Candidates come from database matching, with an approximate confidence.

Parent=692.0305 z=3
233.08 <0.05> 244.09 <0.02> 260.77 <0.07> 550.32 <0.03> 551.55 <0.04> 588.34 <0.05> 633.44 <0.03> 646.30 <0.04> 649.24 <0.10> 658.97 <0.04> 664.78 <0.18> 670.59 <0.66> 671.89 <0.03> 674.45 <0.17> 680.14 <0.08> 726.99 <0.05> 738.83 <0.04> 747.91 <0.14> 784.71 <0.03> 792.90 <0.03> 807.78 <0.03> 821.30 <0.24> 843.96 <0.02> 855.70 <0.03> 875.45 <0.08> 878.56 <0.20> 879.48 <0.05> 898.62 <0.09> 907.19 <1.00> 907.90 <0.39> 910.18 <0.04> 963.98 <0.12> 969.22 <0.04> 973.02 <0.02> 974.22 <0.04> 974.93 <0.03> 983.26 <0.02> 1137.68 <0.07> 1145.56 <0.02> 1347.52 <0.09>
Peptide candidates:
1) M[Oxidation]LGDFM[Oxidation]PIYDATVVTKLK, probability 0.99
Formula: C94H152N20O28S2; Share of listed intensity explained: 58%; Backbone bonds with an ion: 10 of 17; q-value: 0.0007; Protein: Glutamyl-tRNA(Gln) amidotransferase subunit A (gatA, A0A2T5IMB0); Observed mass: 2073.070 Da; Residues the ladder does not order: P7-Y9, D10-V13, V14-T15, L17-K18
Peak identities:
588.34 y5+
974.22 y9+
1347.52 y12+
674.45 y12++
747.91 y13++
821.30 y14++
878.56 y15++
907.19 y16++
963.98 y17++
260.77 b2+
726.99 b6+
843.96 b15++
907.90 b16++
738.83 y13-H2O++

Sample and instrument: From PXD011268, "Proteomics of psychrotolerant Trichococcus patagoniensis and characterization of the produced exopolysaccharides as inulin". Sample organism: Trichococcus patagoniensis. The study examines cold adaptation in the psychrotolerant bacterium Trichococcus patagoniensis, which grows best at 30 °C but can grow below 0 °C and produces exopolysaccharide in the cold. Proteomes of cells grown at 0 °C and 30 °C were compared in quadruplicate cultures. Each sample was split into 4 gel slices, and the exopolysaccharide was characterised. Experimental condition: strain: DSM 18806T; material: cells; treatment: growth at 0 °C; extract: French press lysate, in-gel tryptic digest; fraction: gel slice b. Peptides were produced with trypsin as the protease. Spectra were recorded on LTQ Orbitrap using CID fragmentation. Fragments were measured at unit resolution, so match them within 0.5 m/z.